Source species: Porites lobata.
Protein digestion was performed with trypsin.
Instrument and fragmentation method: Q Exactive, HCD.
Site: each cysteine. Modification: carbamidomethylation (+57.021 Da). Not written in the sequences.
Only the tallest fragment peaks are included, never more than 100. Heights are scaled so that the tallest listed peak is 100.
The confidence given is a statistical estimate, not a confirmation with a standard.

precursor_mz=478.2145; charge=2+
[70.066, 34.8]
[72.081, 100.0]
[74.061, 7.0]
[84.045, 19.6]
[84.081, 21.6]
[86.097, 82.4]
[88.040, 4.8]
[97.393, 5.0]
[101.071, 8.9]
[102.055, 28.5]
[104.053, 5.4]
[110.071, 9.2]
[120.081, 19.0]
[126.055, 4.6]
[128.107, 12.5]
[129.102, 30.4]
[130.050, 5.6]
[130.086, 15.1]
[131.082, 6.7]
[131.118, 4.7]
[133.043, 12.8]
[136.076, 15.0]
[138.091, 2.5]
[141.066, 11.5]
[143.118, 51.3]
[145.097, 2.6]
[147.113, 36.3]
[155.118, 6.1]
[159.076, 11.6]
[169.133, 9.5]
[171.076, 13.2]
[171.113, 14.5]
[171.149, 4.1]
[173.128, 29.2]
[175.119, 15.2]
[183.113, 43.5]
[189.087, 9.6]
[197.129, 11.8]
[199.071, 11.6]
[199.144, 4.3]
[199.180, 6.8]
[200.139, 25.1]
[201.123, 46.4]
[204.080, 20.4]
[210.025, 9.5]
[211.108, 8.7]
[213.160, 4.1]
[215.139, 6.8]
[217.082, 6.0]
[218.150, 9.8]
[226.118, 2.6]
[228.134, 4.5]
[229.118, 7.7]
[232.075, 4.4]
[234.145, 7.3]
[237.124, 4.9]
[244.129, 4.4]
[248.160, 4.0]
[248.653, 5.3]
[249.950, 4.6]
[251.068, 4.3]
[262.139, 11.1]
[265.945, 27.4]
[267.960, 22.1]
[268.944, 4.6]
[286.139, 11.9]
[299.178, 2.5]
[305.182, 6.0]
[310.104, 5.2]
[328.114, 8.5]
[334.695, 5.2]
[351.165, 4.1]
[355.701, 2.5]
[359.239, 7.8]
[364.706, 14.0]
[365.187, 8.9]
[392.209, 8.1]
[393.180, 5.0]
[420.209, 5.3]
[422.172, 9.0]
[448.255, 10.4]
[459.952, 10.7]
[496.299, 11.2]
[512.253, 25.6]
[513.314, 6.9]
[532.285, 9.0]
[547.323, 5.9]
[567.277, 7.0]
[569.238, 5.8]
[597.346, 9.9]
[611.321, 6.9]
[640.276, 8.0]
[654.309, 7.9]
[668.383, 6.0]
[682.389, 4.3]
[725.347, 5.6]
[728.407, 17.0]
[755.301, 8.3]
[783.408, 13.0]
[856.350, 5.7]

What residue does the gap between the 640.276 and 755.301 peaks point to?
Gap 115.025: aspartate (D), residue mass 115.027.

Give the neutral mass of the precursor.
954.414 Da, calculated as (m/z − 1.00728) × 2.

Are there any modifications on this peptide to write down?
No.

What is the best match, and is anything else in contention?
VTDAFCDK
Estimated probability: 99%

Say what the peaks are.
immonium V 72.081 | immonium T 74.061 | immonium K-NH3 84.081 | immonium D 88.040 | immonium F 120.081 | y1-H2O 129.102 | y1-NH3 130.086 | immonium C(cam) 133.043 | y1 147.113 | a2 173.128 | b2-H2O 183.113 | b2 201.123 | y2-H2O 244.129 | y2 262.139 | y3 422.172 | y4 569.238 | y5 640.276 | y6 755.301 | y7 856.350

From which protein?
Uncharacterized protein (PLOB_00039253, A0ABN8MXV8), residues 106 to 113.

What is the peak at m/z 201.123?
The ion b2 gives the peak at m/z 201.123; it corresponds to the first 2 residues (VT), charge 1+.

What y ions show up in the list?
y1, y2, y3, y4, y5, y6 and y7.